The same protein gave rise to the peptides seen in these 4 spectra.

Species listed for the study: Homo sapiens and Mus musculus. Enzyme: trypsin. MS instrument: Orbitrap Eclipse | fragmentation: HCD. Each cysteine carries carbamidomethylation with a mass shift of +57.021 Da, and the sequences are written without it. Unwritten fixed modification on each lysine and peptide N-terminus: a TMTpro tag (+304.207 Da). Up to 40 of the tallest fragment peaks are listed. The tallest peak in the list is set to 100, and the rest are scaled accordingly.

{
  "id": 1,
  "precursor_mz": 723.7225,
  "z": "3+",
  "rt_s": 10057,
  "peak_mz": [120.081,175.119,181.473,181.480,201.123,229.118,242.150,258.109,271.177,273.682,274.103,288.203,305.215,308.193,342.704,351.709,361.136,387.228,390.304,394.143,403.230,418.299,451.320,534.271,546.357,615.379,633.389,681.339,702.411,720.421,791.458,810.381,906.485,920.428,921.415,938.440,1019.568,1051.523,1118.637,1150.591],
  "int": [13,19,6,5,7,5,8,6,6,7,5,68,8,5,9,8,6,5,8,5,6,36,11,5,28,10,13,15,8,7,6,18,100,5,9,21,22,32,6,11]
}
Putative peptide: IQSSADLVIQEFMDLR (secure)
Peaks accounted for: 175.119 y1, 288.203 y2, 403.230 y3, 534.271 y4, 681.339 y5, 810.381 y6, 938.440 y7, 1051.523 y8, 1150.591 y9, 418.299 b1, 546.357 b2, 633.389 b3, 720.421 b4, 791.458 b5, 906.485 b6, 1019.568 b7, 1118.637 b8, 271.177 y2-NH3, 920.428 y7-H2O, 921.415 y7-NH3, 615.379 b3-H2O, 702.411 b4-H2O, 390.304 a1, 201.123 int(DL-CO), 229.118 int(DL), 242.150 int(IQ), 258.109 int(QE), 274.103 int(SAD), 361.136 int(SSAD), 394.143 int(FMD), 120.081 Imm-F, 305.215 cleaved tag

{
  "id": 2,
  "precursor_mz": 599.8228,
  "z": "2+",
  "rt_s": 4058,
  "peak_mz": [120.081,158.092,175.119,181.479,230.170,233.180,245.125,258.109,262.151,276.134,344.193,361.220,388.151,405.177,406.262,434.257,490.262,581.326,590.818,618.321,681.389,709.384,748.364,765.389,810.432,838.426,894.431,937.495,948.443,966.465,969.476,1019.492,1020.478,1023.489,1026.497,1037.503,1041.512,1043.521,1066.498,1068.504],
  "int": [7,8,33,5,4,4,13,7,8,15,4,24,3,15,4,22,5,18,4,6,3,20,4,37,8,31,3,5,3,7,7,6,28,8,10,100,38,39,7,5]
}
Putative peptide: EFQEVSR (secure)
Peaks accounted for: 175.119 y1, 262.151 y2, 361.220 y3, 490.262 y4, 618.321 y5, 765.389 y6, 434.257 b1, 581.326 b2, 709.384 b3, 838.426 b4, 937.495 b5, 158.092 y1-NH3, 245.125 y2-NH3, 344.193 y3-NH3, 748.364 y6-NH3, 406.262 a1, 681.389 a3, 810.432 a4, 590.818 prec-H2O++, 258.109 int(QE), 276.134 int(FQ), 405.177 int(FQE), 120.081 Imm-F

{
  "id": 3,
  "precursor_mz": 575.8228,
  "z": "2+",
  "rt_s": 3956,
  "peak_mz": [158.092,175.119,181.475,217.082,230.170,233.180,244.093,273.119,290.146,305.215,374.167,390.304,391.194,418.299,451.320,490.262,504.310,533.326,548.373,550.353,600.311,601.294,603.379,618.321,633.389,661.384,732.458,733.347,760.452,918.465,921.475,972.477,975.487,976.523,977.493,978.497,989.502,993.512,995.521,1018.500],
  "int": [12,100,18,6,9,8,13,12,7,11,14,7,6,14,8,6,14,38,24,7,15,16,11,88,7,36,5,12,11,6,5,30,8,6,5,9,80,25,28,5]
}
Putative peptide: LDQVTDR (secure)
Peaks accounted for: 175.119 y1, 290.146 y2, 391.194 y3, 490.262 y4, 618.321 y5, 733.347 y6, 418.299 b1, 533.326 b2, 661.384 b3, 760.452 b4, 976.523 b6, 158.092 y1-NH3, 273.119 y2-NH3, 374.167 y3-NH3, 600.311 y5-H2O, 601.294 y5-NH3, 390.304 a1, 633.389 a3, 732.458 a4, 217.082 int(TD), 244.093 int(DQ), 305.215 cleaved tag

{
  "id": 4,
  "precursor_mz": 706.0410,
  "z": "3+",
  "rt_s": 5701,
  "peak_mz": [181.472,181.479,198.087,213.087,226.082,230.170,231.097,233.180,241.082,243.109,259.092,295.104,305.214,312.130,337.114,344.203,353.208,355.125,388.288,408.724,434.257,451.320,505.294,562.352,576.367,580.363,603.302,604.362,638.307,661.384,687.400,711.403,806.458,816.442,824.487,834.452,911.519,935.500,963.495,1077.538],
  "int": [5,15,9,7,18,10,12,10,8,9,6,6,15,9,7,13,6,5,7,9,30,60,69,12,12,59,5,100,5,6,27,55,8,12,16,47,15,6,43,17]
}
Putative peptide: EAVTEENQSLMEK (secure)
Peaks accounted for: 451.320 y1, 580.363 y2, 711.403 y3, 824.487 y4, 911.519 y5, 434.257 b1, 505.294 b2, 604.362 b3, 834.452 b5, 963.495 b6, 1077.538 b7, 562.352 y2-H2O, 687.400 b4-H2O, 816.442 b5-H2O, 576.367 a3, 806.458 a5, 935.500 a6, 213.087 int(TE-H2O), 231.097 int(TE), 241.082 int(EE-H2O), 243.109 int(NQ), 259.092 int(EE), 305.214 cleaved tag

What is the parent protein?
Dystonin (Dst, Q91ZU6, Mus musculus).